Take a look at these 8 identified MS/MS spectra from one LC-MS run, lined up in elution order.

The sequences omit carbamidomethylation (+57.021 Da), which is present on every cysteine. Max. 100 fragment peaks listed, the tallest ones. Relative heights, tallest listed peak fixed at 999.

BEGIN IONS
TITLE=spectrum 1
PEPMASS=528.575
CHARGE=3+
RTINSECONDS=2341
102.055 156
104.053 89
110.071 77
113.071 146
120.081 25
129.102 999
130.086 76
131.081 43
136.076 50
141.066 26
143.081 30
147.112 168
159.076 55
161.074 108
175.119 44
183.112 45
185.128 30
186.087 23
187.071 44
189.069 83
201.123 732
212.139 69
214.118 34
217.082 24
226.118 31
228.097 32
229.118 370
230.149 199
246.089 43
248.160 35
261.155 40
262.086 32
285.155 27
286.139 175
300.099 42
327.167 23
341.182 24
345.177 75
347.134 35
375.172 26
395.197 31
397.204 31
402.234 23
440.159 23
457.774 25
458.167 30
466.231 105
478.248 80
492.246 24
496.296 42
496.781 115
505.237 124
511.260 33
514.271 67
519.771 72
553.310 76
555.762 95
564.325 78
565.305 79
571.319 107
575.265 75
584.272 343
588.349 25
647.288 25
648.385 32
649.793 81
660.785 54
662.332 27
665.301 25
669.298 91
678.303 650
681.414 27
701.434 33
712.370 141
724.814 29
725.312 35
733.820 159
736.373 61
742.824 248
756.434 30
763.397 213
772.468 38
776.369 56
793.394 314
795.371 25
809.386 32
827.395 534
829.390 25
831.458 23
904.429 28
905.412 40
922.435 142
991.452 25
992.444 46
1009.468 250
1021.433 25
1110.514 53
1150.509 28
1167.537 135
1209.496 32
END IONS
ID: VEGMGTSEGGDRFNK
Estimated probability: 0.99
Modified residues: none | Elemental formula: C64H102N20O25S | Neutral mass: 1582.703 Da | Stretches of unproven order: G10-D11, R12-F13
Assignments: [(129.102, "y1-H2O"), (201.123, "a2"), (678.303, "y13^2+"), (229.118, "b2"), (584.272, "y11^2+"), (793.394, "y7"), (1009.468, "y9"), (742.824, "y14^2+"), (286.139, "b3"), (147.112, "y1"), (733.820, "y14-H2O^2+"), (102.055, "immonium E"), (922.435, "y8"), (1167.537, "y11"), (505.237, "y9^2+"), (161.074, "GM-CO internal"), (555.762, "y10^2+"), (669.298, "y13-H2O^2+"), (104.053, "immonium M"), (189.069, "GM internal"), (649.793, "y12^2+"), (564.325, "y4"), (130.086, "y1-NH3"), (575.265, "y11-H2O^2+"), (736.373, "y6"), (776.369, "y7-NH3"), (159.076, "GT internal"), (1110.514, "y10"), (992.444, "y9-NH3"), (187.071, "EG internal"), (246.089, "GMG internal"), (131.081, "y2^2+"), (261.155, "y2"), (905.412, "y8-NH3"), (397.204, "y7^2+"), (1150.509, "y11-NH3"), (904.429, "y8-H2O"), (141.066, "GT-H2O internal"), (991.452, "y9-H2O"), (120.081, "immonium F"), (217.082, "SE internal")]
Looks chimeric with: TKDFVAM[+15.9949]TK [z=2] - b2 230.149, y2 248.160, b3 345.177, y3 395.197, y4 466.231, b4 492.246, y6 712.370, b7 809.386, y7 827.395

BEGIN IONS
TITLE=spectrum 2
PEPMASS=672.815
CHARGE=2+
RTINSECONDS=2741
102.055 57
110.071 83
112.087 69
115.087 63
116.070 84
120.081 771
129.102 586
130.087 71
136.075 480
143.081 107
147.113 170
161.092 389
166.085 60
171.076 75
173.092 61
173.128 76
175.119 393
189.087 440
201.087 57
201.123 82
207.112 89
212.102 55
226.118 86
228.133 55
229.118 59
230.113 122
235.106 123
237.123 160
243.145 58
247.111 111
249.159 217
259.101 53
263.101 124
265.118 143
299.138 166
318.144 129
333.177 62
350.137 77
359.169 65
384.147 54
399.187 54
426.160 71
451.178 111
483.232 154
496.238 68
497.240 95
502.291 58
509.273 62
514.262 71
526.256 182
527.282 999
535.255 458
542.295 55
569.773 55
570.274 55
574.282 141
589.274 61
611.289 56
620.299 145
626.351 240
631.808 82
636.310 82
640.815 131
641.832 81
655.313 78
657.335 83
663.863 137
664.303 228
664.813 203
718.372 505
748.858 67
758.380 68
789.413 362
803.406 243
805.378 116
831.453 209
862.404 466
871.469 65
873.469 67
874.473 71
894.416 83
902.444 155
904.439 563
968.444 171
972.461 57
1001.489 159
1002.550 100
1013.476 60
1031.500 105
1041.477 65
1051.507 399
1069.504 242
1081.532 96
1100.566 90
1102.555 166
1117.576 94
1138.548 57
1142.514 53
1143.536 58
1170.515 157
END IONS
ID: YYRPENAFER
Estimated probability: 0.90
Modified residues: none | Elemental formula: C61H85N17O18 | Neutral mass: 1343.615 Da | Stretches of unproven order: Y1-R3, P4-E5, N6-A7
Assignments: [(120.081, "immonium F"), (136.075, "immonium Y"), (862.404, "y7"), (175.119, "y1"), (664.303, "prec-NH3^2+"), (299.138, "a2"), (1001.489, "y8-NH3"), (1170.515, "b9"), (483.232, "b3"), (894.416, "b7"), (636.310, "y5"), (112.087, "immonium R-NH3"), (1041.477, "b8"), (1013.476, "a8"), (102.055, "immonium E")]
Looks chimeric with: AASGNIIPSSTGAAK [z=2] - b2 143.081, y1 147.113, b3 230.113, b6 514.262, y8 718.372, y9 831.453

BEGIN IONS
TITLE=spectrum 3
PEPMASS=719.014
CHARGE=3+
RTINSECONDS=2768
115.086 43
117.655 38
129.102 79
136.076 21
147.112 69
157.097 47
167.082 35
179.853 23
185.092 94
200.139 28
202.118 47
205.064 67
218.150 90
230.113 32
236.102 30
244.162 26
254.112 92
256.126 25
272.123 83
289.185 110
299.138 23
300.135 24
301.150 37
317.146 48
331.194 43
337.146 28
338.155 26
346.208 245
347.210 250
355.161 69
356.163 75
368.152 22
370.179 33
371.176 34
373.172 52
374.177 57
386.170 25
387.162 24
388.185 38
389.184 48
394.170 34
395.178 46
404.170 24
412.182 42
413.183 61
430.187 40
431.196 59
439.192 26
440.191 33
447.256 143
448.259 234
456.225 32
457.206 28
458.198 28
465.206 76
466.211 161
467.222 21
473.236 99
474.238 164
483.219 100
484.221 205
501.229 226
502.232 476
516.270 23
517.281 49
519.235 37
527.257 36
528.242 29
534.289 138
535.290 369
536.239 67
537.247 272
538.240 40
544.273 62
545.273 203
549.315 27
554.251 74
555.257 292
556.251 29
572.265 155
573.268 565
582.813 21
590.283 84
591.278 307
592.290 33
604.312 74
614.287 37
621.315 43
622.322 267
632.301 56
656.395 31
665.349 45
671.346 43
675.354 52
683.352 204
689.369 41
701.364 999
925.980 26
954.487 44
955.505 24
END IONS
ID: M[+15.9949]GTPQSQDQLVYQNPAHPK
Estimated probability: 0.90
Modified residues: oxidation on M1 | Elemental formula: C92H143N27O31S | Neutral mass: 2154.020 Da | Stretches of unproven order: M1-G2, T3-V11, Y12-N14, P15-H17
Assignments: [(129.102, "y1-H2O"), (147.112, "y1"), (205.064, "b2"), (954.487, "y8"), (549.315, "y5"), (244.162, "y2"), (467.222, "b5-CH4SO"), (136.076, "immonium Y")]

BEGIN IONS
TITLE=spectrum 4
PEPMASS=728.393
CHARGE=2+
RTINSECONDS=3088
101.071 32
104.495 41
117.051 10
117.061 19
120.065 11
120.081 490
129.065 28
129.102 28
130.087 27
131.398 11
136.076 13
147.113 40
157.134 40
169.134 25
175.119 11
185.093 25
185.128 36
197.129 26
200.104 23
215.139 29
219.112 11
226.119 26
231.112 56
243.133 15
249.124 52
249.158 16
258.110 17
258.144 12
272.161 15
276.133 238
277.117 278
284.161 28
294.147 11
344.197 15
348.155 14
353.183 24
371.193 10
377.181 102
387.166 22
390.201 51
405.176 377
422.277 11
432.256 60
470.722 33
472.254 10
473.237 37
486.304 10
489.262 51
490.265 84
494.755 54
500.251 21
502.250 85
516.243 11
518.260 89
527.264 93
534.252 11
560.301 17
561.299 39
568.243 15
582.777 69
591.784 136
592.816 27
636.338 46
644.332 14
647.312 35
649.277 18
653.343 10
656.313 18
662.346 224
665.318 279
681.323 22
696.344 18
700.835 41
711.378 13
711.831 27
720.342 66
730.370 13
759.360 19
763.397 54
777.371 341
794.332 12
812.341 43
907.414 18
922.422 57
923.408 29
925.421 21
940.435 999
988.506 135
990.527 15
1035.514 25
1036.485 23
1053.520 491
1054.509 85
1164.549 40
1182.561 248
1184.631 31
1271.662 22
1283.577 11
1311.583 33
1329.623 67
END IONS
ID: AISPVPQPEDKFK
Estimated probability: 0.90
Modified residues: none | Elemental formula: C67H106N16O20 | Neutral mass: 1454.771 Da | Stretches of unproven order: A1-I2, P4-V5, P6-Q7, P8-D10, K11-F12
Assignments: [(120.081, "immonium F"), (988.506, "y8"), (494.755, "y8^2+"), (763.397, "y6"), (636.338, "y11^2+"), (147.113, "y1"), (157.134, "a2"), (185.128, "b2"), (101.071, "immonium Q"), (1184.631, "y10"), (129.102, "y1-H2O"), (592.816, "y10^2+"), (130.087, "y1-NH3"), (1271.662, "y11"), (272.161, "b3"), (422.277, "y3")]
Looks chimeric with: GAFEIYDTEREK [z=2] - b2 129.065, b3 276.133, b4 405.176, y3 432.256, b5 518.260, y4 561.299, y5 662.346, b6 681.323, y6 777.371, y7 940.435, y8 1053.520, y9 1182.561, b11 1311.583, y10 1329.623

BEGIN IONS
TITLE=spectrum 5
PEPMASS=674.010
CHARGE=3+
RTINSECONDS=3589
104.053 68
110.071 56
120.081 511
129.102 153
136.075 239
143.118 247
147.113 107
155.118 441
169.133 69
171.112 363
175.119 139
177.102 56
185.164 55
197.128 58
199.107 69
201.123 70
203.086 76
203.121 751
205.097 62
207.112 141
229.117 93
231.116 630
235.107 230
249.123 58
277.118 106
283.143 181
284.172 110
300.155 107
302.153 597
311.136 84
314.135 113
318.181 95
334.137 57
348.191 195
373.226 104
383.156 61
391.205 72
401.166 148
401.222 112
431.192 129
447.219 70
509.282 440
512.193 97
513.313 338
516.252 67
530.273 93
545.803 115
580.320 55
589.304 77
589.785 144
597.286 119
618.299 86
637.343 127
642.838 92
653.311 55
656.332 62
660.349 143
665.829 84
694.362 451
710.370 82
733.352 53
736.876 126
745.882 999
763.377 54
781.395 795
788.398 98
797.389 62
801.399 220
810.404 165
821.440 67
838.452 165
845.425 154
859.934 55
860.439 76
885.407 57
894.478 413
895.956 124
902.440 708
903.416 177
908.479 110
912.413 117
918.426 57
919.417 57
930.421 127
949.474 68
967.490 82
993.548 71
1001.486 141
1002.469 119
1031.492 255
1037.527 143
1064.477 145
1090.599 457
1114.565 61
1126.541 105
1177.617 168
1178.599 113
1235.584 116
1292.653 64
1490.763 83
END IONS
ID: VMAVEPTDSPVLSGGAPGAHK
Estimated probability: 0.99
Modified residues: none | Elemental formula: C87H142N24O29S | Neutral mass: 2019.008 Da | Stretches of unproven order: V1-M2, P6-T7, D8-S9, P17-A19
Assignments: [(745.882, "y16^2+"), (781.395, "y9"), (203.121, "a2"), (231.116, "b2"), (302.153, "b3"), (1090.599, "y12"), (694.362, "y8"), (509.282, "y5"), (894.478, "y10"), (801.399, "y17-H2O^2+"), (810.404, "y17^2+"), (129.102, "y1-H2O"), (401.166, "PTDS internal"), (431.192, "MAVE internal"), (930.421, "b9"), (637.343, "y7"), (736.876, "y16-H2O^2+"), (597.286, "PTDSPV internal"), (912.413, "b9-H2O"), (545.803, "y12^2+"), (314.135, "PTD internal"), (401.222, "b4"), (284.172, "y2"), (147.113, "y1"), (300.155, "AVE internal"), (1126.541, "b11"), (373.226, "a4"), (229.117, "VE internal"), (1490.763, "y16"), (203.086, "MA internal"), (860.439, "y18^2+ iso1"), (391.205, "y9^2+"), (993.548, "y11"), (201.123, "LS internal"), (199.107, "PT internal"), (169.133, "PV-CO internal"), (104.053, "immonium M"), (1292.653, "y14"), (197.128, "PV internal"), (110.071, "immonium H"), (859.934, "y18^2+"), (580.320, "y6"), (763.377, "y9-H2O")]
Looks chimeric with: IGFEGGQM[+15.9949]PIQR [z=2] - b2 171.112, y1 175.119, b3 318.181, y4 513.313, y5 660.349, y7 845.425, y9 1031.492, y11 1235.584

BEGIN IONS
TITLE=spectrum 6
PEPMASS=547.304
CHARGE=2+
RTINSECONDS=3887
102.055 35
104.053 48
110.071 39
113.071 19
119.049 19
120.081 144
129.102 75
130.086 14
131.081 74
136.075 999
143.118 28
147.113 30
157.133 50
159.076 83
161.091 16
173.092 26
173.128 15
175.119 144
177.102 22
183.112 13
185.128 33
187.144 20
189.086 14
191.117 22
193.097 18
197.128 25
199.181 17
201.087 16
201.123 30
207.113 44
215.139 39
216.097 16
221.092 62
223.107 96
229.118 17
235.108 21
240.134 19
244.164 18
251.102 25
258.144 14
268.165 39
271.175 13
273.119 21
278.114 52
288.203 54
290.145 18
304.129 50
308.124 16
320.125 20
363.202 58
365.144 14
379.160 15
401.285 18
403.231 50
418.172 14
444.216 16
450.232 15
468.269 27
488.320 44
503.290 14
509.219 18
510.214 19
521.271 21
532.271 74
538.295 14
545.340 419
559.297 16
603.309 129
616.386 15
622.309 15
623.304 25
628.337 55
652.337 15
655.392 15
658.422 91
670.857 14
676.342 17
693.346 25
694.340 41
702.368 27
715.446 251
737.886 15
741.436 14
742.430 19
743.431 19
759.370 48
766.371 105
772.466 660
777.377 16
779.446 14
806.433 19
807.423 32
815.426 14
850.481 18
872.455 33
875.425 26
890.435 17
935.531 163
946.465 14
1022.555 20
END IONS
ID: ASYGGIGSIIR
Estimated probability: 0.99
Modified residues: none | Elemental formula: C48H80N14O15 | Neutral mass: 1092.593 Da | Stretches of unproven order: none
Assignments: [(136.075, "immonium Y"), (772.466, "y8"), (545.340, "y5"), (715.446, "y7"), (935.531, "y9"), (175.119, "y1"), (223.107, "SY-CO internal"), (658.422, "y6"), (159.076, "b2"), (131.081, "a2"), (221.092, "YG internal"), (288.203, "y2"), (278.114, "YGG internal"), (304.129, "b3-H2O"), (488.320, "y4"), (201.123, "SI internal"), (468.269, "y9^2+"), (251.102, "SY internal"), (1022.555, "y10"), (240.134, "IGS-H2O internal"), (193.097, "YG-CO internal"), (401.285, "y3"), (308.124, "SYG internal"), (173.128, "SI-CO internal"), (379.160, "b4"), (418.172, "b5-H2O"), (538.295, "prec-H2O^2+"), (258.144, "IGS internal"), (365.144, "SYGG internal"), (183.112, "SI-H2O internal"), (271.175, "y2-NH3")]
Looks chimeric with: AIEKADMLYAEIDR [z=3] - b2 185.128, y2 290.145, y3 403.231, y4 532.271, y5 603.309, b7 759.370, y6 766.371, b8 872.455

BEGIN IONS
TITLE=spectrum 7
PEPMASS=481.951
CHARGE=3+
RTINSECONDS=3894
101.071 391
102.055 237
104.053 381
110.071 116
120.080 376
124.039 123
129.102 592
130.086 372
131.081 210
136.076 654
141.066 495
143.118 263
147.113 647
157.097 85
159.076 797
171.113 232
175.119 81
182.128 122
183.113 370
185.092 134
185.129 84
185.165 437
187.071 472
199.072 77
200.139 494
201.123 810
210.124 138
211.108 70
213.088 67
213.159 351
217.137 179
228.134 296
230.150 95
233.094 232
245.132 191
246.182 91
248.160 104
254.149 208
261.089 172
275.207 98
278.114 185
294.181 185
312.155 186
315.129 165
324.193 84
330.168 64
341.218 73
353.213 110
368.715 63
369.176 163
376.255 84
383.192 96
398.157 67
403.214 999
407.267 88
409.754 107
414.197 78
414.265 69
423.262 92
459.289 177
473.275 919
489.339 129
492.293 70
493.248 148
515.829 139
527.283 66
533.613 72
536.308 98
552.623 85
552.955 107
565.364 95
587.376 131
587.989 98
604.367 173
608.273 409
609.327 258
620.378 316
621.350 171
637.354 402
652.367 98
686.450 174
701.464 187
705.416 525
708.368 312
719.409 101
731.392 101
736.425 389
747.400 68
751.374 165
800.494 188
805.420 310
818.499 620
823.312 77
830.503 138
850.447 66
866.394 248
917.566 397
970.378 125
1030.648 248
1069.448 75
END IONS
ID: GEQVIVLTDLTKK
Estimated probability: 0.99
Modified residues: none | Elemental formula: C64H114N16O21 | Neutral mass: 1442.831 Da | Stretches of unproven order: G1-E2
Assignments: [(159.076, "a2"), (147.113, "y1"), (818.499, "y7"), (129.102, "y1-H2O"), (705.416, "y6"), (187.071, "b2"), (917.566, "y8"), (101.071, "immonium Q"), (130.086, "y1-NH3"), (609.327, "b6-NH3"), (1030.648, "y9"), (102.055, "immonium E"), (800.494, "y7-H2O"), (312.155, "LTD-H2O internal"), (459.289, "y8^2+"), (604.367, "y5"), (315.129, "b3"), (515.829, "y9^2+"), (489.339, "y4"), (353.213, "y6^2+"), (409.754, "y7^2+"), (275.207, "y2"), (565.364, "y10^2+"), (376.255, "y3"), (414.197, "b4"), (341.218, "QVI internal"), (527.283, "b5"), (330.168, "LTD internal")]
Looks chimeric with: QVVTELFK [z=2] - b2 228.134, y2 294.181, y3 407.267, y4 536.308, y5 637.354, y6 736.425

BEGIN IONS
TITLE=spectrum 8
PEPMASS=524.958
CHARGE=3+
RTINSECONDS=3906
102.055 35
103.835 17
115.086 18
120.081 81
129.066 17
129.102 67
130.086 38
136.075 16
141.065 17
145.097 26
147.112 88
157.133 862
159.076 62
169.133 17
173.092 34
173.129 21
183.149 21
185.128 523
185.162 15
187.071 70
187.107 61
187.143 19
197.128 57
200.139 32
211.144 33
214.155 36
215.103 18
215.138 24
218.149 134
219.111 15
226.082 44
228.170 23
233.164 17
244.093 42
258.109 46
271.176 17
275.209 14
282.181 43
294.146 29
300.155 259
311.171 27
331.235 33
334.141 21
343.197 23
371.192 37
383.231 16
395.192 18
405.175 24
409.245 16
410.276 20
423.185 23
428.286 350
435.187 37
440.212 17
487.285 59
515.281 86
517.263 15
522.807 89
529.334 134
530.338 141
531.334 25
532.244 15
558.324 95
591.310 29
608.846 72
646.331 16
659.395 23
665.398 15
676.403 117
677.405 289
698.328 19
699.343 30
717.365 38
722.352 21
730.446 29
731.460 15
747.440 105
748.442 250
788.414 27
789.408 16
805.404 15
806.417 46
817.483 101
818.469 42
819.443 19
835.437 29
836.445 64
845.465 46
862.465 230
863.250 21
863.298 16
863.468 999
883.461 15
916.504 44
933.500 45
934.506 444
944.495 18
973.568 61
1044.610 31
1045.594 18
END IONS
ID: ENLTAAGVSDLLNKK
Estimated probability: 0.90
Modified residues: none | Elemental formula: C67H117N19O24 | Neutral mass: 1571.852 Da | Stretches of unproven order: E1-N2, G7-V8, D10-N13
Assignments: [(817.483, "y7"), (558.324, "y11^2+"), (522.807, "y10^2+"), (147.112, "y1"), (608.846, "y12^2+"), (129.102, "y1-H2O"), (973.568, "y9"), (487.285, "y9^2+"), (226.082, "b2-H2O"), (244.093, "b2"), (130.086, "y1-NH3"), (102.055, "a1"), (1044.610, "y10"), (730.446, "y6"), (440.212, "b4-H2O"), (409.245, "y7^2+"), (665.398, "y13^2+"), (275.209, "y2")]

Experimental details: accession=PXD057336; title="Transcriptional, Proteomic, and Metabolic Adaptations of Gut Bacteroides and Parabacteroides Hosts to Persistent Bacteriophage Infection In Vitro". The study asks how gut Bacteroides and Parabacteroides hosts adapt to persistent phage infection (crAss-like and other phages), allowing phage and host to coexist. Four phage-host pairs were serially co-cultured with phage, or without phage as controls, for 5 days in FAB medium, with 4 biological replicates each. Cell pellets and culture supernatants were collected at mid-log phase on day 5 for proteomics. The digest was prepared with trypsin. Run on Orbitrap Exploris 480, fragmented with HCD.